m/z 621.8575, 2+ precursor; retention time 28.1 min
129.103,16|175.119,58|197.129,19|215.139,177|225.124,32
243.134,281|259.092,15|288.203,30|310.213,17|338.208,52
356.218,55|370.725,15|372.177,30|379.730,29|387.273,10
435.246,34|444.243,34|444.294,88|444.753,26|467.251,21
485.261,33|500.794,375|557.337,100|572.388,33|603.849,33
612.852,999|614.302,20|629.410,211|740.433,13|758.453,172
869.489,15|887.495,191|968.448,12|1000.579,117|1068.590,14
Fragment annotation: {"175.12": "y1", "215.14": "a2", "225.12": "b2-18", "243.13": "b2", "259.09": "EE internal", "288.20": "y2", "338.21": "b3-18", "356.22": "b3", "370.73": "y7-18(2+)", "372.18": "LEE internal", "379.73": "y7(2+)", "387.27": "y3", "435.25": "y8-18(2+)", "444.29": "y4", "467.25": "b4-18", "485.26": "b4", "500.79": "y9(2+)", "557.34": "y10(2+)", "572.39": "y5", "612.85": "parent-18(2+)", "614.30": "b5", "629.41": "y6", "758.45": "y7", "869.49": "y8-18", "887.50": "y8", "1000.58": "y9", "1068.59": "b10"}
Assignment: ELLEEGKGVIR, secure, 99%
PTMs: none
Monoisotopic mass: 1241.6980 Da
Precursor mass error: +2.0 ppm
Share of listed intensity explained: 95%
Cleavages seen: 10 of 10
Observed mass: 1241.700 Da
Order not fixed by the main ion series: none

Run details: Experimental condition: run type: standard. Fragmented by HCD. No biological sample was used; the peptides were synthesised.